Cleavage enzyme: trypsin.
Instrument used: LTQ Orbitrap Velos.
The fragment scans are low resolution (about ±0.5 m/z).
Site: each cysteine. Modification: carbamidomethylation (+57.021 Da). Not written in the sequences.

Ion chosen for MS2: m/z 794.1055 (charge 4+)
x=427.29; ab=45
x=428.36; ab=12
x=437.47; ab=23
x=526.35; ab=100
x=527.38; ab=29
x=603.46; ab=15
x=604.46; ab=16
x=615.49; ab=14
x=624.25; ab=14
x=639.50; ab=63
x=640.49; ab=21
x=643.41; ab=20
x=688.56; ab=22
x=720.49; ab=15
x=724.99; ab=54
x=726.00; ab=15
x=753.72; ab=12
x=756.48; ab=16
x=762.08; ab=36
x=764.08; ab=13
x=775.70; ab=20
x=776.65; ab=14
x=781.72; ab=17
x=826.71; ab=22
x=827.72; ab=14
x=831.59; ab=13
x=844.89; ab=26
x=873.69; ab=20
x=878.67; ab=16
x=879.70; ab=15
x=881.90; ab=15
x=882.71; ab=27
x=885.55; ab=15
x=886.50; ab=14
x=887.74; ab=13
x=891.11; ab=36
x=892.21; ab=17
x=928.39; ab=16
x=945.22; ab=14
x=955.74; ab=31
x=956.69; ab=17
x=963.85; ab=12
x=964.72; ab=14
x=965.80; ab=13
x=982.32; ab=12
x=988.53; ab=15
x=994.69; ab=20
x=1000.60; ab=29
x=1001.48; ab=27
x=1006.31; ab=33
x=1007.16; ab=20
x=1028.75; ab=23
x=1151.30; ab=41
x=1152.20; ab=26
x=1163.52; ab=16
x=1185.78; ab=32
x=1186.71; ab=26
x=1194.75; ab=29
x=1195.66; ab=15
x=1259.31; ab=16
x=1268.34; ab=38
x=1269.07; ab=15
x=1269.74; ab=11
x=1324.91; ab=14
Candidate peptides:
  YDNHLLEDYTEEEFKQMDSFIVHDR, confident, 99%
Elemental formula: C140H201N35O48S | Theoretical neutral mass: 3172.4084 Da | Explained intensity: 54% | Neutral mass: 3172.393 Da
Annotated peaks: y3 427.29, y4 526.35, y5 639.50, y7 873.69, y7(2+) 437.47, y8 988.53, y14(2+) 891.11, y15(2+) 955.74, y16(2+) 1006.31, b5 643.41, b6 756.48, b7 885.55, b8 1000.60, b9 1163.52, b18(2+) 1151.30, b19(2+) 1194.75, b20(2+) 1268.34, b21(2+) 1324.91, b19-H2O(2+) 1185.78, b20-H2O(2+) 1259.31, y11(2+) or b11-H2O(2+) 688.56, y12(2+) or b12(2+) 762.08, y13(2+) or b13(2+) 826.71, y3 isotope 428.36, y4 isotope 527.38, y5 isotope 640.49